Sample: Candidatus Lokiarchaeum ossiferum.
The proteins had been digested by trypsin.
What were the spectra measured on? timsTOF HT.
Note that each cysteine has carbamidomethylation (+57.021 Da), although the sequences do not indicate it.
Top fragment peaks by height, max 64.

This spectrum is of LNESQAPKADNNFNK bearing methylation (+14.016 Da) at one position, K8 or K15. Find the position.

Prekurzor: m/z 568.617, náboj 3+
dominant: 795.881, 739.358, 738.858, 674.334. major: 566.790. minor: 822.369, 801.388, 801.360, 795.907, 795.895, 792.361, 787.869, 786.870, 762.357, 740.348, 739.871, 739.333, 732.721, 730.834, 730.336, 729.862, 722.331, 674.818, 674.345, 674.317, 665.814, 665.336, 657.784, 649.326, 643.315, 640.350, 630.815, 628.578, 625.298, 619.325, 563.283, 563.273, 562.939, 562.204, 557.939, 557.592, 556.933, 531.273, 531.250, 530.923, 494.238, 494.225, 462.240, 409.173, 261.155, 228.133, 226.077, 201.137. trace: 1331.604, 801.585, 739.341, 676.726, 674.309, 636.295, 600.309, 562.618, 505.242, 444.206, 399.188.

K8 accounts for y2 at 261.155 and y7 at 822.369, which K15 cannot do. Modified at K8: LNESQAPK(+14.02)ADNNFNK.

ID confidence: probable, 85%
Ion assignments: y13(2+)+i = 739.36; y13(2+) = 738.86; y14(2+) = 795.88; y12(2+) = 674.33; y10(2+) = 566.79; precursor-17(3+)+i = 563.27; y11(2+) = 630.82; b2 = 228.13; precursor-17(3+) = 562.94; y14(3+) = 530.92; b7 = 740.35; y2 = 261.16; y14-18(2+) = 786.87; y9(2+) = 531.27; y12-18(2+) = 665.34; y13-17(2+) = 730.34; y13-17(2+)+i = 730.83; b6-18 = 625.30; y12-17(2+) = 665.81; y13-18(2+) = 729.86; y7 = 822.37; b6 = 643.32; y4-17 = 505.24; b4 = 444.21; precursor-18(3+) = 562.62